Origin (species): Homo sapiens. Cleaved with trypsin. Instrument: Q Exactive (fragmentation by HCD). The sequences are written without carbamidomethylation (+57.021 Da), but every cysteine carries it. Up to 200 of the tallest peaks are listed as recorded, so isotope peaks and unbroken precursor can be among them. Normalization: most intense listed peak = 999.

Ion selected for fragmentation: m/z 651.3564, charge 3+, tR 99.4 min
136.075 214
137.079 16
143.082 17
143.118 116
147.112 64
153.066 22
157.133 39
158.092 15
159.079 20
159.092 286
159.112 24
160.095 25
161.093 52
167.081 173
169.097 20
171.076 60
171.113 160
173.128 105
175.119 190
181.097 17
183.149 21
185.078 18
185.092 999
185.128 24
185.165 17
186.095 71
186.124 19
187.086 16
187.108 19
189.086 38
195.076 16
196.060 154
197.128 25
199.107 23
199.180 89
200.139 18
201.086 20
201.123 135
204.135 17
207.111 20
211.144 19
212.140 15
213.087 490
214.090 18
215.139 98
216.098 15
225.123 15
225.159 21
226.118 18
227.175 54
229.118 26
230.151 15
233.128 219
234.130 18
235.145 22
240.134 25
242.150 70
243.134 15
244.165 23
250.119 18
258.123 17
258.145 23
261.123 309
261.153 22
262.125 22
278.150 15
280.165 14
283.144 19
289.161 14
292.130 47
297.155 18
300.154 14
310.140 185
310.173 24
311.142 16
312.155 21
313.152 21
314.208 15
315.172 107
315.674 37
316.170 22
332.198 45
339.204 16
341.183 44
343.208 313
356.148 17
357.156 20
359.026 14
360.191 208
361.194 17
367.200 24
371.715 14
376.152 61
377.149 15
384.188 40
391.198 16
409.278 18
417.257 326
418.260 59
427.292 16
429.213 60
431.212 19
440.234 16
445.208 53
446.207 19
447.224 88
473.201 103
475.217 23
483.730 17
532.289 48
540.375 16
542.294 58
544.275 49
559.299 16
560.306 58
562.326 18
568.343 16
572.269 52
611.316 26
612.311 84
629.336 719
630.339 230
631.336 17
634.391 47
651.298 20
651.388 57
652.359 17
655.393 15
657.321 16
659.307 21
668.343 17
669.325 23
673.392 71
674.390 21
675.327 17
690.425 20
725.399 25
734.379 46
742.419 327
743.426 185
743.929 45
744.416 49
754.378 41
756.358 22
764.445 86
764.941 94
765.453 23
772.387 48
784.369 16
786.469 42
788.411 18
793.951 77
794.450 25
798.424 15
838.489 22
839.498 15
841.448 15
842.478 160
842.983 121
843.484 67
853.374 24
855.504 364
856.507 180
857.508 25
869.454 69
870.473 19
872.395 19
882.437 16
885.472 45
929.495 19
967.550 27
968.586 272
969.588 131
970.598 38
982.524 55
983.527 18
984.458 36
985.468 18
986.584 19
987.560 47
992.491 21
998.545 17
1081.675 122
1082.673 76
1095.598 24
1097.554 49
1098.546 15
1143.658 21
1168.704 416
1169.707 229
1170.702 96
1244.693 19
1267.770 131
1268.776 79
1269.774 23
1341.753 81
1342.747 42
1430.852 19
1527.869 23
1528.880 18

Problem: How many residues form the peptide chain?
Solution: It contains 17 residues.

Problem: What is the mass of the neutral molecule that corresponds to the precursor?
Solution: 1951.047 Da, obtained as 3 × (m/z − 1.00728).

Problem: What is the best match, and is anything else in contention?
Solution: DPPDPYVSLLLLPDKNR (almost certain)

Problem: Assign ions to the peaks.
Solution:
- y1, 175.119
- y2, 289.161
- y3, 417.257
- y4, 532.289
- y5, 629.336
- y5^2, 315.172
- y6, 742.419
- y6^2, 371.715
- y7, 855.504
- y8, 968.586
- y9, 1081.675
- y10, 1168.704
- y11, 1267.770
- y11^2, 634.391
- y12, 1430.852
- y13^2, 764.445
- b2, 213.087
- b3, 310.140
- b9, 984.458
- b10, 1097.554
- y1-NH3, 158.092
- y5-NH3, 612.311
- y6-NH3, 725.399
- b2-H2O, 195.076
- b3-H2O, 292.130
- b8-H2O, 853.374
- a2, 185.092
- VS-CO internal, 159.112
- VS-H2O internal, 169.097
- SL-CO internal, 173.128
- LP-CO internal, 183.149
- VS internal, 187.108
- LL-CO internal, 199.180
- SL internal, 201.123
- LP internal, 211.144
- LL internal, 227.175
- PY-CO internal, 233.128
- PY internal, 261.123
- SLL internal, 314.208
- PDK internal, 341.183
- PYV internal, 360.191
- DPY internal, 376.152
- SLLL internal, 427.292
- PYVS internal, 447.224
- PDPY internal, 473.201
- DPYV internal, 475.217
- PYVSL internal, 560.306
- PDPYV internal, 572.269
- PDPYVS internal, 659.307
- PPDPYV internal, 669.325
- PYVSLL internal, 673.392
- imm Y, 136.075
- imm Y M+1, 137.079
- a2 M+1, 186.095
- b2 M+1, 214.090
- PY-CO internal M+1, 234.130
- PY internal M+1, 262.125
- b3 M+1, 311.142
- y5^2 M+1, 315.674
- PYV internal M+1, 361.194
- y3 M+1, 418.260
- y5 M+1, 630.339
- PYVSLL internal M+1, 674.390
- y6 M+1, 743.426
- y13^2 M+1, 764.941
- y7 M+1, 856.507
- y7 M+2, 857.508
- y8 M+1, 969.588
- y8 M+2, 970.598
- b9 M+1, 985.468
- y9 M+1, 1082.673
- y10 M+1, 1169.707
- y10 M+2, 1170.702
- y11 M+1, 1268.776
- y11 M+2, 1269.774

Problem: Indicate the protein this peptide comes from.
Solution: Extended synaptotagmin-1 (ESYT1, Q9BSJ8), residues 1004 to 1020.

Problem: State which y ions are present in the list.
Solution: y1, y2, y3, y4, y5, y6, y7, y8, y9, y10, y11, y12 and y13.

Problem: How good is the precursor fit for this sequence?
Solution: From the calculated m/z, 651.3544, an error of +3.0 ppm follows.